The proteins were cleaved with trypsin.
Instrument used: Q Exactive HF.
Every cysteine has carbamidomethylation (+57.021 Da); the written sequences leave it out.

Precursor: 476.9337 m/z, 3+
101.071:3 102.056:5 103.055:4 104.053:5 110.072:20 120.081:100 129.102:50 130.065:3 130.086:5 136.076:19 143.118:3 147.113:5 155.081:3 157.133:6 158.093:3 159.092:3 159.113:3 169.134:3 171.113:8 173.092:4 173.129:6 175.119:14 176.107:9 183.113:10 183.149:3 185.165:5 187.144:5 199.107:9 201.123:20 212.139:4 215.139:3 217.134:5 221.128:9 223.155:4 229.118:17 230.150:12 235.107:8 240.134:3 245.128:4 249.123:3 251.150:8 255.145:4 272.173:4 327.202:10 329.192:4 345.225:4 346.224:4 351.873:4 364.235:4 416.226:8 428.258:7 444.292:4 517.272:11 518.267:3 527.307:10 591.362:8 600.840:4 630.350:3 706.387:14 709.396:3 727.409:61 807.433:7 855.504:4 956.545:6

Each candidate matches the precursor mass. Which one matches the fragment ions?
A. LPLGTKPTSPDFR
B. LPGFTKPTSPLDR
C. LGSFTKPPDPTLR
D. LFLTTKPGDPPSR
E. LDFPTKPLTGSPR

Candidate E, LDFPTKPLTGSPR. Counting the matched b and y ions gives 1 for A, 1 for B, 2 for C, 1 for D and 12 for E.

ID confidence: confident, 99%
Assigned peaks:
- y1, 175.119
- y2, 272.173
- y4, 416.226
- y5, 517.272
- y6, 630.350
- y7, 727.409
- y8, 855.504
- y8²⁺, 428.258
- y9, 956.545
- y10²⁺, 527.307
- y10³⁺, 351.873
- y11²⁺, 600.840
- b2, 229.118
- y1-NH3, 158.093
- y2-NH3, 255.145
- y7-H2O, 709.396
- a2, 201.123
- PT-CO internal, 171.113
- LT-CO internal, 187.144
- PT internal, 199.107
- TK-H2O internal, 212.139
- LT internal, 215.139
- FP-CO internal, 217.134
- TK internal, 230.150
- FP internal, 245.128
- PTK internal, 327.202
- immonium F, 120.081